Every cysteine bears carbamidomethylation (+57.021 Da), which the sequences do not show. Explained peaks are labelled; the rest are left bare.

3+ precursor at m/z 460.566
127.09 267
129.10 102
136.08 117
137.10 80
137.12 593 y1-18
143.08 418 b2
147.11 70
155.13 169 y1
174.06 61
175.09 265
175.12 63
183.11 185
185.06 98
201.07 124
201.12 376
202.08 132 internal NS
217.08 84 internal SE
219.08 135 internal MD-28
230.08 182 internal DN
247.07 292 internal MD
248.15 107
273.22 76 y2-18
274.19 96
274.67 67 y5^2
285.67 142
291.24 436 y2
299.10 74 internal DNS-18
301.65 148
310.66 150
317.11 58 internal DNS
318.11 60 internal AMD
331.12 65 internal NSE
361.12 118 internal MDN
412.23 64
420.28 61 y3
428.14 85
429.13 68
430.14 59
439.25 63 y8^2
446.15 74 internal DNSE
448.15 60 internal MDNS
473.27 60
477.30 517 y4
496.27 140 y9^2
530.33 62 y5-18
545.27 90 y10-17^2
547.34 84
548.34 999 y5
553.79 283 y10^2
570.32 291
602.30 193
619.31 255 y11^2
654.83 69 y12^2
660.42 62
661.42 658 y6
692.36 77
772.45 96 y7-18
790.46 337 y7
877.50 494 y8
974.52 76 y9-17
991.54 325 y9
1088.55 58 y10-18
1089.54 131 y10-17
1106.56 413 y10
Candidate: AAMDNSEIAGEK[Label:13C(6)15N(2)]K[Label:13C(6)15N(2)]
Confidence: confident
Alternative assignments: nothing close
Modifications: a heavy SILAC label on K12 and a heavy SILAC label on K13
Elemental formula: C43[13C]12H94N12[15N]4O22S
Calculated mass: 1378.6733 Da
Bonds covered: 12 of 12
Neutral mass: 1378.676 Da
Order taken from the database: none

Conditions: Sample organism: Homo sapiens. Which instrument? Orbitrap Fusion.